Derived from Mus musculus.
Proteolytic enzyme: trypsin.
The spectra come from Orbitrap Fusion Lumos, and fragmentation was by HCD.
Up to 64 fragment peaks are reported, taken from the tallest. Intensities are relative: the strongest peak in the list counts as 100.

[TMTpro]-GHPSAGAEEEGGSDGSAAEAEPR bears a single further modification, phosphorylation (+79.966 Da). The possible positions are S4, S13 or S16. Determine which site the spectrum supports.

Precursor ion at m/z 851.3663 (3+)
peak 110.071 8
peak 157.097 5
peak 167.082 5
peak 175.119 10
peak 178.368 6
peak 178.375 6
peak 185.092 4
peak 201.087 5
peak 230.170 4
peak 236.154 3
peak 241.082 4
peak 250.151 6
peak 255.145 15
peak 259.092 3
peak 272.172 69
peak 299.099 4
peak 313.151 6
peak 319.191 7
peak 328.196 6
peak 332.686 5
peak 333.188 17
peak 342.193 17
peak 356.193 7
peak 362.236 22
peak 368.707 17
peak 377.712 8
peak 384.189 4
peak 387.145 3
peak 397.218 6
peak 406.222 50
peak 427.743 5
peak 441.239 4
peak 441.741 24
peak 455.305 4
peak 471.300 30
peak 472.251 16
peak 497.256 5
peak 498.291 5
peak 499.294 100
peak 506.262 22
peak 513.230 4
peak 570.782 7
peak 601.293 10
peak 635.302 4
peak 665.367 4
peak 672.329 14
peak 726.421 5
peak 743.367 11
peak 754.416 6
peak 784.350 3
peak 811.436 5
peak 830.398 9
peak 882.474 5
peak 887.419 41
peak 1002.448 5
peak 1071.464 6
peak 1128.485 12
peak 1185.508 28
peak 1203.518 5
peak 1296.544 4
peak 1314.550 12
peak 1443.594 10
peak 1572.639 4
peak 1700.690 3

The location is S13: [TMTpro]-GHPSAGAEEEGGS[Phospho]DGSAAEAEPR. Modification at S13 explains y(8) at 830.398, y(9) at 887.419 and y(10) at 1002.448; modification at S16 does not. The ion evidence from b(6)(2+) at 406.222, b(7)(2+) at 441.741 and b(8)(2+) at 506.262 matches a modified S13 and not a modification on S4.

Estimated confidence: 99%
Peak annotations: 175.119 (y(1)), 272.172 (y(2)), 472.251 (y(4)), 601.293 (y(5)), 672.329 (y(6)), 743.367 (y(7)), 830.398 (y(8)), 887.419 (y(9)), 1002.448 (y(10)), 362.236 (b(1)), 499.294 (b(2)), 250.151 (b(2)(2+)), 342.193 (b(4)(2+)), 754.416 (b(5)), 377.712 (b(5)(2+)), 811.436 (b(6)), 406.222 (b(6)(2+)), 882.474 (b(7)), 441.741 (b(7)(2+)), 506.262 (b(8)(2+)), 570.782 (b(9)(2+)), 635.302 (b(10)(2+)), 255.145 (y(2)-NH3), 384.189 (y(3)-NH3), 1071.464 (y(11)-H3PO4), 1128.485 (y(12)-H3PO4), 1185.508 (y(13)-H3PO4), 1314.550 (y(14)-H3PO4), 1443.594 (y(15)-H3PO4), 1572.639 (y(16)-H3PO4), 1700.690 (y(18)-H3PO4), 665.367 (b(4)-H2O), 333.188 (b(4)-H2O(2+)), 368.707 (b(5)-H2O(2+)), 397.218 (b(6)-H2O(2+)), 497.256 (b(8)-H2O(2+)), 784.350 (b(14)-H3PO4(2+)), 471.300 (a(2)), 726.421 (a(5)), 157.097 (int PS-CO), 167.082 (int PS-H2O), 185.092 (int PS), 201.087 (int AE), 241.082 (int EE-H2O), 259.092 (int EE), 313.151 (int PSAG), 513.230 (int PSAGAE), 110.071 (immonium H)